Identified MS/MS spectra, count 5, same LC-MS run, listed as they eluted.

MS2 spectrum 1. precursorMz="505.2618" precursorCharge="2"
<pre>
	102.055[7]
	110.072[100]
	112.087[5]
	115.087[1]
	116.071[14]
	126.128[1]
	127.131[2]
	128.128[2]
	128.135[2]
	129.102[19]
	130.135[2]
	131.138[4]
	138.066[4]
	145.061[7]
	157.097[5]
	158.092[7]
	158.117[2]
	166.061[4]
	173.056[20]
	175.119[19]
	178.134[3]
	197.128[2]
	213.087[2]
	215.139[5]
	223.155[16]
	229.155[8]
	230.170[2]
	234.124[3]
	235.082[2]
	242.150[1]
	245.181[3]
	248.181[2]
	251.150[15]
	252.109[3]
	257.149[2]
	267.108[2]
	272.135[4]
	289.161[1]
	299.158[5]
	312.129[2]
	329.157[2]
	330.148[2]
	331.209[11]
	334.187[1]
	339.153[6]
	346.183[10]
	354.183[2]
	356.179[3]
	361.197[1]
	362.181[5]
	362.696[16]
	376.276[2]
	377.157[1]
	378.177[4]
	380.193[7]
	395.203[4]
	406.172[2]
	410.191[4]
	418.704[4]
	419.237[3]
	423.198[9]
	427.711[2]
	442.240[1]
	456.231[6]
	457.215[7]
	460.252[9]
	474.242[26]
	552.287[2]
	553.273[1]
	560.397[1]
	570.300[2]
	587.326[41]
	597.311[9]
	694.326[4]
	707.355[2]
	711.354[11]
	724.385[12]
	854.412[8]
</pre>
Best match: [Carbamyl]-ELHIQGNR - 0.99
Protein match: Ras suppressor protein 1 (RSU1, Q15404) | Organism: Homo sapiens | Precursor neutral mass: 1008.509 Da | Order taken from the database: none
Peak assignments: y1 175.119, y2 289.161, y3 346.183, y4 474.242, y5 587.326, y6 724.385, y6^2 362.696, y7^2 419.237, b1 173.056, b3 423.198, y1-NH3 158.092, y2-NH3 272.135, y3-NH3 329.157, y4-H2O 456.231, y4-NH3 457.215, y5-NH3 570.300, y6-NH3 707.355, y6-NH3^2 354.183, a1 145.061, a3 395.203, int(LH-CO) 223.155, int(IQ) 242.150, int(LH) 251.150, Imm-E 102.055, Imm-H 110.072, Imm-R-NH3 112.087

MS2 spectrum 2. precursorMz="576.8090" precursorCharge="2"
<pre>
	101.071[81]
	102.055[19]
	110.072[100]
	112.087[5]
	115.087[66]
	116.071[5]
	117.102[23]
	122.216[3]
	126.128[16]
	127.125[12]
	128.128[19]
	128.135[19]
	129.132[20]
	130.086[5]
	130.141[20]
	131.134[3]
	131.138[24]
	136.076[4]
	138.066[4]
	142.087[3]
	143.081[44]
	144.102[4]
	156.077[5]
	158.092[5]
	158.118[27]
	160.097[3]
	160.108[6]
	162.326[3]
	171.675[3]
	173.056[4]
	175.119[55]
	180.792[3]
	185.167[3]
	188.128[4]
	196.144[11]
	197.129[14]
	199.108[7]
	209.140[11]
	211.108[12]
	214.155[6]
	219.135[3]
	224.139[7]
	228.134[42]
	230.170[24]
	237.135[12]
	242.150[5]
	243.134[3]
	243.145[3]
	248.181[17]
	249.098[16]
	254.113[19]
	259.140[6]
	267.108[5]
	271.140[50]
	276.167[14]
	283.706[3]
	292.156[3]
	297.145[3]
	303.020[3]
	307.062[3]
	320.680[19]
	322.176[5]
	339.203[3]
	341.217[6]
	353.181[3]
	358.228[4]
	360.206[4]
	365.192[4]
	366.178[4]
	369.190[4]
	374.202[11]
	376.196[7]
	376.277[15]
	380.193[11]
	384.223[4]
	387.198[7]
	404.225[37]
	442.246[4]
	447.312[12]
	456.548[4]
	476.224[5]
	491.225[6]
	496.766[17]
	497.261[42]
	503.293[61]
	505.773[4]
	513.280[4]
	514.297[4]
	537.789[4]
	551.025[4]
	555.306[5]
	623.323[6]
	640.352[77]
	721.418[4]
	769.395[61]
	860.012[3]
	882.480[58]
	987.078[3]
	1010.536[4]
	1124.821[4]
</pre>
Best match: [Carbamyl]-VQLEHVQTR - 0.99
Protein match: E3 ubiquitin-protein ligase BRE1B (RNF40, O75150) | Organism: Homo sapiens | Precursor neutral mass: 1151.603 Da | Order taken from the database: none
Peak assignments: y1 175.119, y2 276.167, y3 404.225, y4 503.293, y5 640.352, y5^2 320.680, y6 769.395, y7 882.480, y8 1010.536, y8^2 505.773, b1 143.081, b2 271.140, b3 384.223, y1-NH3 158.092, y2-NH3 259.140, y3-NH3 387.198, y5-NH3 623.323, y6-H2O^2 376.196, y8-H2O^2 496.766, y8-NH3^2 497.261, b2-NH3 254.113, a1 115.087, a2 243.145, int(HV-CO) 209.140, int(QL-CO) 214.155, int(VQ) 228.134, int(HV) 237.135, int(QL) 242.150, int(LE) 243.134, int(EH-H2O) 249.098, int(EH) 267.108, int(HVQ) 365.192, int(EHV) 366.178, int(LEH) 380.193, Imm-Q 101.071, Imm-E 102.055, Imm-H 110.072, Imm-R-NH3 112.087

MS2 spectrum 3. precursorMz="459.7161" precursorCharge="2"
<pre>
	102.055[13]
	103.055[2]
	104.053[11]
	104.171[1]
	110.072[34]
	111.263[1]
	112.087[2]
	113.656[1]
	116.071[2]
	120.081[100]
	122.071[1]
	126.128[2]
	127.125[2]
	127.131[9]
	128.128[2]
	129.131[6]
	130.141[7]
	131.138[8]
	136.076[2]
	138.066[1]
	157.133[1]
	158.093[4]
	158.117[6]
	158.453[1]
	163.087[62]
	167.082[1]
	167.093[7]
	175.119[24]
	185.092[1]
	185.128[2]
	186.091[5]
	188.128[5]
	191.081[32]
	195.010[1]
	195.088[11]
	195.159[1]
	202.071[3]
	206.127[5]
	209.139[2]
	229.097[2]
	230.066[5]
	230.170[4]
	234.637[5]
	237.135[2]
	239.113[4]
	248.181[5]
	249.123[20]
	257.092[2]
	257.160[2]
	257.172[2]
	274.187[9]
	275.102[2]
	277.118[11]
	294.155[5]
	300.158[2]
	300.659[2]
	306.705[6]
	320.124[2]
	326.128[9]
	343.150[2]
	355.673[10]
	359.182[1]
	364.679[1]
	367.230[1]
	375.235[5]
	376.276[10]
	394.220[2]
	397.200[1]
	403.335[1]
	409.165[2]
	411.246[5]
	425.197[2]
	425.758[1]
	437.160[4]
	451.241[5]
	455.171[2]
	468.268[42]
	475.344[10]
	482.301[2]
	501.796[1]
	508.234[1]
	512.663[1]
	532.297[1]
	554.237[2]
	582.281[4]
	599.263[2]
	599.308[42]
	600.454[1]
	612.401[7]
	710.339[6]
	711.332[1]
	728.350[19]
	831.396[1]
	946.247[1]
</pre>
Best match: [Carbamyl]-FEMGHVR - 0.99
Protein match: Procollagen-lysine,2-oxoglutarate 5-dioxygenase 1 (PLOD1, Q02809) | Organism: Homo sapiens | Precursor neutral mass: 917.418 Da | Order taken from the database: none
Peak assignments: y1 175.119, y2 274.187, y3 411.246, y4 468.268, y4^2 234.637, y5 599.308, y5^2 300.158, y6 728.350, y6^2 364.679, b1 191.081, b2 320.124, y1-NH3 158.093, y2-NH3 257.160, y3-NH3 394.220, y4-NH3 451.241, y5-NH3 582.281, y6-H2O 710.339, y6-H2O^2 355.673, a1 163.087, int(GH-CO) 167.093, int(GH) 195.088, int(HV-CO) 209.139, int(HV) 237.135, int(GHV) 294.155, int(MGH) 326.128, int(MGHV) 425.197, int(EMGH) 455.171, Imm-E 102.055, Imm-M 104.053, Imm-H 110.072, Imm-R-NH3 112.087, Imm-F 120.081

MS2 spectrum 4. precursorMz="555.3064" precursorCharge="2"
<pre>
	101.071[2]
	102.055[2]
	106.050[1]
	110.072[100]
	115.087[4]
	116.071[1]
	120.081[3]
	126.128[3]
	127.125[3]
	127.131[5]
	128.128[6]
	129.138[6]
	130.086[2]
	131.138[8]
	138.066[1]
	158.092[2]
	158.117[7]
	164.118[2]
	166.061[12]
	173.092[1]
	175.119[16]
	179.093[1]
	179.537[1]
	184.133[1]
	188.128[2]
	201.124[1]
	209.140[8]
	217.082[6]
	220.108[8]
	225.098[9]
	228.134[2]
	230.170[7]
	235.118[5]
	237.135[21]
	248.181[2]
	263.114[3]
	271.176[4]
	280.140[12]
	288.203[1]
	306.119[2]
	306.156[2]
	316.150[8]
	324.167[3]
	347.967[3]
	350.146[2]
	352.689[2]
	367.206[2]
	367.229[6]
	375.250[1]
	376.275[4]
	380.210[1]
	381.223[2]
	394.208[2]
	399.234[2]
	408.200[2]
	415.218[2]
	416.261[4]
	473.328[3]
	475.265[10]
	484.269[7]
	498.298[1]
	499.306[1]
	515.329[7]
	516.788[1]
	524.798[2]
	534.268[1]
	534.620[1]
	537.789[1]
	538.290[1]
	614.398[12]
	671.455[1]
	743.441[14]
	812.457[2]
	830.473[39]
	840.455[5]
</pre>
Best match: [Carbamyl]-VHSEVVQIR - 0.99
Protein match: Ankycorbin (RAI14, Q9P0K7) | Organism: Homo sapiens | Precursor neutral mass: 1108.598 Da | Order taken from the database: none
Peak assignments: y1 175.119, y2 288.203, y3 416.261, y4 515.329, y5 614.398, y6 743.441, y7 830.473, y8^2 484.269, b2 280.140, y1-NH3 158.092, y2-NH3 271.176, y3-NH3 399.234, y4-NH3 498.298, y7-H2O 812.457, y8-H2O^2 475.265, a1 115.087, int(SE) 217.082, int(HS) 225.098, int(VQ) 228.134, int(SEV) 316.150, int(SEVV) 415.218, Imm-Q 101.071, Imm-E 102.055, Imm-H 110.072

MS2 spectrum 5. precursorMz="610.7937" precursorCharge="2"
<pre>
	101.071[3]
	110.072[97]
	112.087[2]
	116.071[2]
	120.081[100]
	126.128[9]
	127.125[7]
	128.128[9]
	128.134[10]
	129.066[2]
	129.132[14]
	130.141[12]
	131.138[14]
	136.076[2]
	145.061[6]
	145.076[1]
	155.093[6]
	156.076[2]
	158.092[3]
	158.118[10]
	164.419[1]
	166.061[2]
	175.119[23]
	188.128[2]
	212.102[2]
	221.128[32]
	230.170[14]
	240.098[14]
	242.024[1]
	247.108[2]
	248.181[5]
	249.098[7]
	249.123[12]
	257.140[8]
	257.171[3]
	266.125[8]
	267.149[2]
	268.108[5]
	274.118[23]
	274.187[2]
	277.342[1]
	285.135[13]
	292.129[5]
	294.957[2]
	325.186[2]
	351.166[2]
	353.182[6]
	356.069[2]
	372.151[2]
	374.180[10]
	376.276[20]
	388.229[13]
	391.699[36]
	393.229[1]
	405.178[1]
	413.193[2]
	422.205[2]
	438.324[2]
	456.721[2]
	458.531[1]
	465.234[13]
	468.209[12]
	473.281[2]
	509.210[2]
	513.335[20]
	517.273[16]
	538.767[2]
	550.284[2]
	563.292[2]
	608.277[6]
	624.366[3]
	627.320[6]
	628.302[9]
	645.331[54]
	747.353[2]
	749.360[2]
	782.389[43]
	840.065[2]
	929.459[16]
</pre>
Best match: [Carbamyl]-TFFHQENVR - 0.99
Protein match: Large subunit GTPase 1 homolog (LSG1, Q9H089) | Organism: Homo sapiens | Precursor neutral mass: 1219.573 Da | Order taken from the database: none
Peak assignments: y1 175.119, y2 274.187, y3 388.229, y4 517.273, y5 645.331, y6 782.389, y6^2 391.699, y7 929.459, y7^2 465.234, y8^2 538.767, b1 145.061, b2 292.129, y1-NH3 158.092, y5-H2O 627.320, y5-NH3 628.302, y7-NH3^2 456.721, b2-H2O 274.118, int(FH-CO) 257.140, int(HQ) 266.125, int(FH) 285.135, int(QEN) 372.151, int(FHQ) 413.193, int(HQEN) 509.210, Imm-Q 101.071, Imm-H 110.072, Imm-R-NH3 112.087, Imm-F 120.081

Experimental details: Origin (species): Homo sapiens. Human lung cancer cell line U1810 was transfected with a miR-372-3p mimic (AAGUGC seed motif) or a control siRNA, in biological triplicate. Proteome changes were measured by TMT-10plex labelling with HiRIEF fractionation to find targets of AAGUGC-microRNAs. Protease used: trypsin. MS/MS fragmentation: HCD.